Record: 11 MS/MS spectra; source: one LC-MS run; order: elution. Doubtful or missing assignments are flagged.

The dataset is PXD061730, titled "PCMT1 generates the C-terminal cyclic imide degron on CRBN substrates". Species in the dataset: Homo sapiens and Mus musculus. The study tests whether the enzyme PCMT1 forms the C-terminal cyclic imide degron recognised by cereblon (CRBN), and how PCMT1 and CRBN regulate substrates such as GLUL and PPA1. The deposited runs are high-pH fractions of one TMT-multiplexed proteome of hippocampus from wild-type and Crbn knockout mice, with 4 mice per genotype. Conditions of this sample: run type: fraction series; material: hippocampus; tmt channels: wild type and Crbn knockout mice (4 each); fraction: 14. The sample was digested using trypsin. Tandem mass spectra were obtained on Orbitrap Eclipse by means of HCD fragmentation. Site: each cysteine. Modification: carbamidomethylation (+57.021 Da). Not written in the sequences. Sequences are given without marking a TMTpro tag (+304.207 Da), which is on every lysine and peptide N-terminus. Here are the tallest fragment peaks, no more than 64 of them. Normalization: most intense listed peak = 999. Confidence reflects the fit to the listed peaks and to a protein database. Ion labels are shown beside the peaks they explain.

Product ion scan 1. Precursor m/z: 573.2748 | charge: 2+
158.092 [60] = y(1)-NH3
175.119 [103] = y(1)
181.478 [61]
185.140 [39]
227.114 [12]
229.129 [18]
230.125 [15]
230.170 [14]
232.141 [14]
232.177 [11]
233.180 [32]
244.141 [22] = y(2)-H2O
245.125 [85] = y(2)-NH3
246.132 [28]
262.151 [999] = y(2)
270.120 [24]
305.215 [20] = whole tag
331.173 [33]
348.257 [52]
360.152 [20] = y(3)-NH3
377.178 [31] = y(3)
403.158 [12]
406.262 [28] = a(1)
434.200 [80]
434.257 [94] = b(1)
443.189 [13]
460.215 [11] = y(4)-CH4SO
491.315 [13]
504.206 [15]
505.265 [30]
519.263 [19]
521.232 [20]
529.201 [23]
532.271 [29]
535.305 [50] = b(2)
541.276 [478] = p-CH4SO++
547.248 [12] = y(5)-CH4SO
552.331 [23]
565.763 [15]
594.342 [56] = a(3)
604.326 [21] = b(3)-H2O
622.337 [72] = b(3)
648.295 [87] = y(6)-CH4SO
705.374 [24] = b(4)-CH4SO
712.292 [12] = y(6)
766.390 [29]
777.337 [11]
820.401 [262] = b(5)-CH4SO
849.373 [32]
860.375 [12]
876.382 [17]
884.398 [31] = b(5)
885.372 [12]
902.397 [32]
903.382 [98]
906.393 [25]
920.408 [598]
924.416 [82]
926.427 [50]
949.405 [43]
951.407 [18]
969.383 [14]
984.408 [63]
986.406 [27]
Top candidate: ETSM(+15.99)DSR (99%)
Chemical formula: C38[13C]7H77N11[15N]2O19S
Theoretical neutral mass: 1144.5355 Da

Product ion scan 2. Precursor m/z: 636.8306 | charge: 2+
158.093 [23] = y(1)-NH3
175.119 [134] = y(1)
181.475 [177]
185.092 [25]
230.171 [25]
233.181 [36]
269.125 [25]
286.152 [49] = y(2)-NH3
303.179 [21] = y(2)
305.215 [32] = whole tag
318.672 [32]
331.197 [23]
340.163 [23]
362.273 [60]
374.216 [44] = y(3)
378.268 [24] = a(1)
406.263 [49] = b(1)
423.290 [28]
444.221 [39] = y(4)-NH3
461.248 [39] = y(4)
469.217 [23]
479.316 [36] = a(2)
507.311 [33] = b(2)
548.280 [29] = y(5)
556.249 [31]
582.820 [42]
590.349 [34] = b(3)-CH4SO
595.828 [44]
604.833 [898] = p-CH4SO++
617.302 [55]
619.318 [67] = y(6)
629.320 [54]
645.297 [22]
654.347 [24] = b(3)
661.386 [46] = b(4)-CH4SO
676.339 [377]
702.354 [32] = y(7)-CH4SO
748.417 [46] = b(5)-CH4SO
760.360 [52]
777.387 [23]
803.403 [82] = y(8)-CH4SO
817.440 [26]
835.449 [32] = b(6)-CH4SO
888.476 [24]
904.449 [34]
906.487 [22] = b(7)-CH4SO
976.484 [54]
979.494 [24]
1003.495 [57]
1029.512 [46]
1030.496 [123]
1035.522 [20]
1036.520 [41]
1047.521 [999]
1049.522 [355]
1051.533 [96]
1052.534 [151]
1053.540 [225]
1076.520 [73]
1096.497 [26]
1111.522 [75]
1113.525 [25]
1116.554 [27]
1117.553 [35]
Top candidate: TTM(+15.99)ASSAQR (90%)
Chemical formula: C44[13C]7H90N14[15N]2O19S
Theoretical neutral mass: 1271.6464 Da
From protein: Centrin-2 (Cetn2, Q9R1K9)
Species: Mus musculus

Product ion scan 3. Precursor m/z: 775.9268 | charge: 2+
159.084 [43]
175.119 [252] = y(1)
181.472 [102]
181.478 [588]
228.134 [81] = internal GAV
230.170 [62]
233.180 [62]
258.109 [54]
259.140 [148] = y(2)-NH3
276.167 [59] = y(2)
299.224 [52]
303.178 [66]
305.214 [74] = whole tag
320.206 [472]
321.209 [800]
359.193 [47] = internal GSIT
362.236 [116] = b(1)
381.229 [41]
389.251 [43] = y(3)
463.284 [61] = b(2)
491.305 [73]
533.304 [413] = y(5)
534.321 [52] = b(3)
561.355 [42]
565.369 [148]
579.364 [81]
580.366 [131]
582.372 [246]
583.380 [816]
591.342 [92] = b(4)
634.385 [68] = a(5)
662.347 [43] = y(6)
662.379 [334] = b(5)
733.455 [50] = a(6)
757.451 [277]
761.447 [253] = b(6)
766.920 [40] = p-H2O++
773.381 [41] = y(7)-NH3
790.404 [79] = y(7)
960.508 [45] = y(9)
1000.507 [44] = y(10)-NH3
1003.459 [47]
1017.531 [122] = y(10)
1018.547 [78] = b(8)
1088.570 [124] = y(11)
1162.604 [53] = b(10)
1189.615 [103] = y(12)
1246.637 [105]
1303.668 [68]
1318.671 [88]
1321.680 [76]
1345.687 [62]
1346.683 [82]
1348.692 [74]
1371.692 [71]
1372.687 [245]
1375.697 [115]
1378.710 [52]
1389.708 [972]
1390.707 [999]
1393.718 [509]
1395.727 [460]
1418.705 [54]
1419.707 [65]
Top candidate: GTAGAVQEGSITR (99%)
Chemical formula: C58[13C]7H112N18[15N]2O23
Theoretical neutral mass: 1549.8385 Da
From protein: Nuclear receptor corepressor 1 (Ncor1, Q60974)
Species: Mus musculus

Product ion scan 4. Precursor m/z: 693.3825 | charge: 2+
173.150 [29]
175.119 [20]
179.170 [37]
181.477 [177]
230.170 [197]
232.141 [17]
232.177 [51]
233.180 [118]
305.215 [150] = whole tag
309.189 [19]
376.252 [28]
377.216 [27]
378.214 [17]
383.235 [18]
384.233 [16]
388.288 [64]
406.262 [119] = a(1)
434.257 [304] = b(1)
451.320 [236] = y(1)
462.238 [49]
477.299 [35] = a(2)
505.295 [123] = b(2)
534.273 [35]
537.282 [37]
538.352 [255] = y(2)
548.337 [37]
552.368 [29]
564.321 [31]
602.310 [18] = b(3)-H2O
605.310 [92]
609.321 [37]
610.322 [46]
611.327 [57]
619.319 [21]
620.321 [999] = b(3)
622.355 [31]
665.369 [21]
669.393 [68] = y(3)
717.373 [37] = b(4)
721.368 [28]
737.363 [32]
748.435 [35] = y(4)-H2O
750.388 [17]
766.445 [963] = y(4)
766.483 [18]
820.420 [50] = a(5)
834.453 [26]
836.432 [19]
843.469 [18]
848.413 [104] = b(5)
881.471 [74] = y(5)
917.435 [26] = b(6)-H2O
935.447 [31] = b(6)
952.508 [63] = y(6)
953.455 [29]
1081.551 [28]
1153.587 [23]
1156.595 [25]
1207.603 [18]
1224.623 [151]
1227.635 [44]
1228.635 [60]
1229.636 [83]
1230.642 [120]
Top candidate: EADPMSK (99%)
Chemical formula: C47[13C]14H102N10[15N]4O19S
Theoretical neutral mass: 1384.7517 Da
From protein: Synaptobrevin homolog YKT6 (Ykt6, Q9CQW1)
Species: Mus musculus

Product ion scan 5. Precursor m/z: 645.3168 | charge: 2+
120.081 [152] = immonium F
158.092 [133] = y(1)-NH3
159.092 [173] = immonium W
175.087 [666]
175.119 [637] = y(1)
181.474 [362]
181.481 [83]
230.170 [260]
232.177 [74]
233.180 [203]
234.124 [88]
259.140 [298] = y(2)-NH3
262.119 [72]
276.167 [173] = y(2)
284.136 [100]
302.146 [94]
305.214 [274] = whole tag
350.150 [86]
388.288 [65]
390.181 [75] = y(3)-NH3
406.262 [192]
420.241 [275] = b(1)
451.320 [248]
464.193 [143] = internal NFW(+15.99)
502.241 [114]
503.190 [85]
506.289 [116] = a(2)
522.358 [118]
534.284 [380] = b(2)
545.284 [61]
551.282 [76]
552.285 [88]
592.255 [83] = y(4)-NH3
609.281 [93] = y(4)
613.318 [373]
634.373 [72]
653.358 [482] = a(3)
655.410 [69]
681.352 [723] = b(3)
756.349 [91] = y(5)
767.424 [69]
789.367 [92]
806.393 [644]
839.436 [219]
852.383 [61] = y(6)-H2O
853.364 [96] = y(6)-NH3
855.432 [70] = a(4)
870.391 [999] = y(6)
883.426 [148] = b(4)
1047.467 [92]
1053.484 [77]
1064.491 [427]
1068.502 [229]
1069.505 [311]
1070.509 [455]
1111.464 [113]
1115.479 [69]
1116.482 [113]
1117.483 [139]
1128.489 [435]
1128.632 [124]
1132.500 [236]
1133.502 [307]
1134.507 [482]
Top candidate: DNFW(+15.99)MTR (70%) or DNFWM(+15.99)TR (30%)
These differ only in where the modification sits.
From protein: Actin-related protein 2 (ACTR2, P61160)
Species: Homo sapiens

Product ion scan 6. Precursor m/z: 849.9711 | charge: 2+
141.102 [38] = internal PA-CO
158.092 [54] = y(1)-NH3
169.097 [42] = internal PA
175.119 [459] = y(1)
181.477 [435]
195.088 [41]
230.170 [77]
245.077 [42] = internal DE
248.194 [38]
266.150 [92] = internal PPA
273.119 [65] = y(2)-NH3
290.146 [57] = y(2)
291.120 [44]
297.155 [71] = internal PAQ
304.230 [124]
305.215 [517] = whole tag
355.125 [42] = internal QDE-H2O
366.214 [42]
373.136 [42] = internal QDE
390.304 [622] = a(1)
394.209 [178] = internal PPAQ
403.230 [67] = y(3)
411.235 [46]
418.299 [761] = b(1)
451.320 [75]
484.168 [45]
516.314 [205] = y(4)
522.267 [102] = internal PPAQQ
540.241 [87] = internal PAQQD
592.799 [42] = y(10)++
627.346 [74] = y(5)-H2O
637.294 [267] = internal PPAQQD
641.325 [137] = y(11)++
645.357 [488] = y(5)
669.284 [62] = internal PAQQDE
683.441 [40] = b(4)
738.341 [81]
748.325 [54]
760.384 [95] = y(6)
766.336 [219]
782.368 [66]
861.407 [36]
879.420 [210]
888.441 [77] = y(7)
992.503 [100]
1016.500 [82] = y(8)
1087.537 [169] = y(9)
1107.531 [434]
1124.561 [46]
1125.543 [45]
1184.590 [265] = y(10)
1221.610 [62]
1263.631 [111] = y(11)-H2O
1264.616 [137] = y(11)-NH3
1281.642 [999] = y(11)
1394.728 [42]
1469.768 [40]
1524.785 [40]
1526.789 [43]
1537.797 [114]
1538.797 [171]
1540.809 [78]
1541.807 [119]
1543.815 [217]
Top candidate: LPPAQQDEIIDR (99%)
Chemical formula: C68[13C]7H124N18[15N]2O24
Theoretical neutral mass: 1697.9273 Da

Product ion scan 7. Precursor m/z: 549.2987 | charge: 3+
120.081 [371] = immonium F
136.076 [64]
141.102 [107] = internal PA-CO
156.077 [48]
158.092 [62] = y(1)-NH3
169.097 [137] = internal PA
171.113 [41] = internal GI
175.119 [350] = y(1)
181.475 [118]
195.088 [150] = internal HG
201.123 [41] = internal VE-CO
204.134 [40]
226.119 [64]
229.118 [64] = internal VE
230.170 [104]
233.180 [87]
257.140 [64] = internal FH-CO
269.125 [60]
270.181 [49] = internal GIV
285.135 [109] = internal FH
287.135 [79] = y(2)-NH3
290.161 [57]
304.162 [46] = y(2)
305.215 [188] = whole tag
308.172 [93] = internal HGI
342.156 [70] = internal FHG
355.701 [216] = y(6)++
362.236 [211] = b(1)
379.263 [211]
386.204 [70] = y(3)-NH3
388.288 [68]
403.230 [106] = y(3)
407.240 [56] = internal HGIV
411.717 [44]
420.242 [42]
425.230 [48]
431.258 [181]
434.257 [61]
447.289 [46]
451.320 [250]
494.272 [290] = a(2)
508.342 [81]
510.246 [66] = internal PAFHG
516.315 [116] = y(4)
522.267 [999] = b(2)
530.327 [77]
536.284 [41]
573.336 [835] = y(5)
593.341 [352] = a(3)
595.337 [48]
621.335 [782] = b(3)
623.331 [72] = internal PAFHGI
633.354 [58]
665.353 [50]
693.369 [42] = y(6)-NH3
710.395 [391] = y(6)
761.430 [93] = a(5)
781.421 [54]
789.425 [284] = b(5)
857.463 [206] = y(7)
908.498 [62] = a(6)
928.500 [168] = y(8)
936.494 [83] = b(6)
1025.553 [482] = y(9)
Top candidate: GCVPAFHGIVER (99%)
Chemical formula: C67[13C]7H117N19[15N]2O19S
Theoretical neutral mass: 1644.8731 Da
From protein: Inositol-trisphosphate 3-kinase A (Itpka, Q8R071)
Species: Mus musculus

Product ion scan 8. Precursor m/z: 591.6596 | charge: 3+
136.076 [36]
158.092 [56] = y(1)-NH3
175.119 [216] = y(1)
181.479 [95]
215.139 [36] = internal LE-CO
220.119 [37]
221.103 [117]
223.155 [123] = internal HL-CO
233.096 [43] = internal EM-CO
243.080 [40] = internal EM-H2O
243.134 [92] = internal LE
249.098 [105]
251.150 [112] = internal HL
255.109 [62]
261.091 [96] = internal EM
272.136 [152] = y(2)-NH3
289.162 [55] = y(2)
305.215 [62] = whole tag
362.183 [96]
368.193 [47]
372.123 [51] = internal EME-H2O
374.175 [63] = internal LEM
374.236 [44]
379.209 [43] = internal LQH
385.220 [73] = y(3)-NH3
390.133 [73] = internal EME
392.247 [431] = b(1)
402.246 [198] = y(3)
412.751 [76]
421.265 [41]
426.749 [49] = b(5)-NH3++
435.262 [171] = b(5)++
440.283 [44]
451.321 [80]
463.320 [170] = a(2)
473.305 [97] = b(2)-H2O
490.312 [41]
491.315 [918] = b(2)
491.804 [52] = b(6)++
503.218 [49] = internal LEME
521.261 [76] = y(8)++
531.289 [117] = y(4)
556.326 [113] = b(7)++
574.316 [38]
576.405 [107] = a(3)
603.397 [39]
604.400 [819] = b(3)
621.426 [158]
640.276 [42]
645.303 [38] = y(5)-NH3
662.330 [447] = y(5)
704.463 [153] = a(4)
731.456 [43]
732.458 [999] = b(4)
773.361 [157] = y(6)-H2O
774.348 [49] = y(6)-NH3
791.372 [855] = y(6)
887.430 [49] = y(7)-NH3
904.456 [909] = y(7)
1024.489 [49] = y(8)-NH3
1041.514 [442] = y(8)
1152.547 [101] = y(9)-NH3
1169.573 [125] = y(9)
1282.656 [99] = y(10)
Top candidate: SVLQHLEMELNR (99%)
Chemical formula: C70[13C]7H130N20[15N]2O23S
Theoretical neutral mass: 1771.9575 Da

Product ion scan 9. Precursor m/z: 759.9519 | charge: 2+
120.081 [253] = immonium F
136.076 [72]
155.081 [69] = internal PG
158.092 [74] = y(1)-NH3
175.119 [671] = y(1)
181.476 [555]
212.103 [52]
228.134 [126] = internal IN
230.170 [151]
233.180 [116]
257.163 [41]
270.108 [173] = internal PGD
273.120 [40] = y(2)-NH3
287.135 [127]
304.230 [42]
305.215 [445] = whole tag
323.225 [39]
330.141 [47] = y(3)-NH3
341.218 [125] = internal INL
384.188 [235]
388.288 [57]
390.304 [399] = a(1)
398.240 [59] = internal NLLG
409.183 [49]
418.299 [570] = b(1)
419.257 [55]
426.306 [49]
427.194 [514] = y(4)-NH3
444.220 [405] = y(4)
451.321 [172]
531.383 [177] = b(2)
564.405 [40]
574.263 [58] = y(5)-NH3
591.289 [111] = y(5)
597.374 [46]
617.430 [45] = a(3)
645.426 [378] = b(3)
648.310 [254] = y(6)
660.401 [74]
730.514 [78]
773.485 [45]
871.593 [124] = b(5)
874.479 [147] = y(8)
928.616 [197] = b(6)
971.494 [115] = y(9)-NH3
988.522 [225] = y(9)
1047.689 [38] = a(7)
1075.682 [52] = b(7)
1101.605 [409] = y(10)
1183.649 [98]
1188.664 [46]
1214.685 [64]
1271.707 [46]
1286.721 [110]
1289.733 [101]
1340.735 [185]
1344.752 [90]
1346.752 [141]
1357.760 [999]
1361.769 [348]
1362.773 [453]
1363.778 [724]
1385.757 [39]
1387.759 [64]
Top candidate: IINLLGFPGDR (99%)
Chemical formula: C64[13C]7H116N16[15N]2O18
Theoretical neutral mass: 1517.8891 Da

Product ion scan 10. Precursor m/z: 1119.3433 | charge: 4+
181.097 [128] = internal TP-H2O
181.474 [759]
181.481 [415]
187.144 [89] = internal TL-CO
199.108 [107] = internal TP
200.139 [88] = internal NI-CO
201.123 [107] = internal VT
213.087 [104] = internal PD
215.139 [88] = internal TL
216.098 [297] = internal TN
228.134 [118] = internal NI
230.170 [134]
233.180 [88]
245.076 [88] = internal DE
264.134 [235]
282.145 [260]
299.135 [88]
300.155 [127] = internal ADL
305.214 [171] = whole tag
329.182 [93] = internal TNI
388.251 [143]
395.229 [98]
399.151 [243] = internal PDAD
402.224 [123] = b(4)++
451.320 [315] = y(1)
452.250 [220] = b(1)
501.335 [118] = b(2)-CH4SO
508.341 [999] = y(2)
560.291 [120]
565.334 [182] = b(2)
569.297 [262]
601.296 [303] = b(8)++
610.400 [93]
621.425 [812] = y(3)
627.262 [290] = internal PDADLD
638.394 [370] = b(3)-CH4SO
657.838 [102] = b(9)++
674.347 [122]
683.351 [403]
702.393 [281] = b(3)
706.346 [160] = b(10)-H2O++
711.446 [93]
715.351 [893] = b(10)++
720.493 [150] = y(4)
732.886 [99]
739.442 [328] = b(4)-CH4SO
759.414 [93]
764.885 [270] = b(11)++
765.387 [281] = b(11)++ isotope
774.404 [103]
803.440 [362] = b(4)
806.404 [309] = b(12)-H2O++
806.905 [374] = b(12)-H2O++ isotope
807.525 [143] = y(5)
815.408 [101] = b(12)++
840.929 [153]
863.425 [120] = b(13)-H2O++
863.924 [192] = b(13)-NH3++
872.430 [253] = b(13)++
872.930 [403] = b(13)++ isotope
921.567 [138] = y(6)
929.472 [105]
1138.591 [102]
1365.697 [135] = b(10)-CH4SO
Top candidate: M(+15.99)IHTPDADLDVTNILQADEPTTLATNTLDLNSVLGK (90%)
Chemical formula: C181[13C]14H323N45[15N]4O67S
Theoretical neutral mass: 4473.3446 Da
From protein: Aminoacyl tRNA synthase complex-interacting multifunctional protein 2 (Aimp2, Q8R010)
Species: Mus musculus

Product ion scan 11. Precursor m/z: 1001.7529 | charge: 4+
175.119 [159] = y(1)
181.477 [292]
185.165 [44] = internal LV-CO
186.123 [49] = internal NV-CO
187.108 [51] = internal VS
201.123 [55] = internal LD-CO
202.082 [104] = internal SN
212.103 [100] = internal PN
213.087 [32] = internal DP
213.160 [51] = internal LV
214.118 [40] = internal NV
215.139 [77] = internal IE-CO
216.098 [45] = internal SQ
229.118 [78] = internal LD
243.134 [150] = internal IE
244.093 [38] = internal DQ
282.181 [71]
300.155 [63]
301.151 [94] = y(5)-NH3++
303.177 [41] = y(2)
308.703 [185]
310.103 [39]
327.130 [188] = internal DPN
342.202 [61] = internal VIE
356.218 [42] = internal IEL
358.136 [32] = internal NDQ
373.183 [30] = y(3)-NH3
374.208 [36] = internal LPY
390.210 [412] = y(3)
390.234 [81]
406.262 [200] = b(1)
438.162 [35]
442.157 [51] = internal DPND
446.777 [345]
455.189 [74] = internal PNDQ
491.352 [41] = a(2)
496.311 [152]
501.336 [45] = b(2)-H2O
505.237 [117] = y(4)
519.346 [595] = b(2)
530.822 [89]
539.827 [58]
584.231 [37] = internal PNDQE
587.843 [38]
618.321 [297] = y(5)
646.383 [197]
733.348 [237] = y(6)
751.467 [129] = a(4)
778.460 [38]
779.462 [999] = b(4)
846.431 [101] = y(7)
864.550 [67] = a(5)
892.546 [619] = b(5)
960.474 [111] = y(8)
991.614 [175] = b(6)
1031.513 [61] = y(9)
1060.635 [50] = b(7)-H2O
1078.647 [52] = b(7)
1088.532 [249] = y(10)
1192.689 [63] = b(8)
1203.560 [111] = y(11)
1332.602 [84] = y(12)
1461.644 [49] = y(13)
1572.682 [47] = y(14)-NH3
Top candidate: TLPYLVSNVIELLDVDPNDQEEDGANIDLDSQR (99%)
Chemical formula: C166[13C]7H276N42[15N]2O64
Theoretical neutral mass: 4002.9871 Da